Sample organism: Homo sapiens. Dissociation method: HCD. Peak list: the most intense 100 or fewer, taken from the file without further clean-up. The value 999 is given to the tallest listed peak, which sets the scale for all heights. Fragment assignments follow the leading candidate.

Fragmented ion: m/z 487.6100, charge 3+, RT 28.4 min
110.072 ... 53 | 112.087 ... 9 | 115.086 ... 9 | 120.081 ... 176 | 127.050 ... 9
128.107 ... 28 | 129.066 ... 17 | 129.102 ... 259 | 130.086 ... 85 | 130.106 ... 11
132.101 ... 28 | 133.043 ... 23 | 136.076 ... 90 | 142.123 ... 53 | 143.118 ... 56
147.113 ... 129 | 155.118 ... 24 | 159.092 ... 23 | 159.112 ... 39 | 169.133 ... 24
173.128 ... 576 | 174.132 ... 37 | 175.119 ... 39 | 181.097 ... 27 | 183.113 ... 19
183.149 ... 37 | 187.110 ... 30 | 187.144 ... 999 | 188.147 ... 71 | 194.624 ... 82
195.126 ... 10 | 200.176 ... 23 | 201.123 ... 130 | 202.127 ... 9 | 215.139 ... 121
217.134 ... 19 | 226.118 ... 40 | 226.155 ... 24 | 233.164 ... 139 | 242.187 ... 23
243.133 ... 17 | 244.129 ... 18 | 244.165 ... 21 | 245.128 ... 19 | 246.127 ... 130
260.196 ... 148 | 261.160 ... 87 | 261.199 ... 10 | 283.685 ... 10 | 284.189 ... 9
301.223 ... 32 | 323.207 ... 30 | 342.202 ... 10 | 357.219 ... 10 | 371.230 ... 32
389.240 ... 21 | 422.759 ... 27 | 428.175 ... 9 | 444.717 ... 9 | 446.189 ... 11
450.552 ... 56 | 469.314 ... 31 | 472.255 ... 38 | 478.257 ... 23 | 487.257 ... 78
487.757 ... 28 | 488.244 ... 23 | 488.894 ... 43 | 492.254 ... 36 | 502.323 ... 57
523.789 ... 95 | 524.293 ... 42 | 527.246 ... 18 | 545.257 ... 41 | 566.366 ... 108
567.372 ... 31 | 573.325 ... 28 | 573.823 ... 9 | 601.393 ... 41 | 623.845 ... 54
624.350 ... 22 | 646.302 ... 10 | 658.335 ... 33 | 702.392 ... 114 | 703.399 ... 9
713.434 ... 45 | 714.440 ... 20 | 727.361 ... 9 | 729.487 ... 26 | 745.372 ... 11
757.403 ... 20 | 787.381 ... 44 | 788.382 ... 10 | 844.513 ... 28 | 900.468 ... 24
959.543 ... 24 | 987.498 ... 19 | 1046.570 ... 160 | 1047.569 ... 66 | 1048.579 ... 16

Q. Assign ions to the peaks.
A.
m/z 187.14: a2
m/z 129.10: y1-H2O
m/z 1046.57: y9
m/z 260.20: y2
m/z 147.11: y1
m/z 215.14: b2
m/z 523.79: y9^2
m/z 130.09: y1-NH3
m/z 188.15: a2 13C
m/z 1047.57: y9 13C
m/z 502.32: y4
m/z 623.85: y11^2
m/z 524.29: y9^2 13C
m/z 601.39: y5
m/z 371.23: y3-H2O
m/z 573.33: y10^2
m/z 844.51: y7
m/z 422.76: y7^2
m/z 729.49: y6
m/z 959.54: y8
m/z 242.19: y2-H2O
m/z 624.35: y11^2 13C
m/z 389.24: y3
m/z 1048.58: y9 13C2
m/z 446.19: int. SDDK
m/z 130.11: y1-H2O 13C
m/z 261.20: y2 13C
m/z 342.20: int. VIE
m/z 573.82: y10^2 13C

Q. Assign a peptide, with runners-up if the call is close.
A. TITVSDDKVIELK
Conf.: 0.99

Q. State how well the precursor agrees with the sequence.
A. The m/z should be 487.6117 in theory, so the error is -3.6 ppm.

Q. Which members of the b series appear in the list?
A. b2.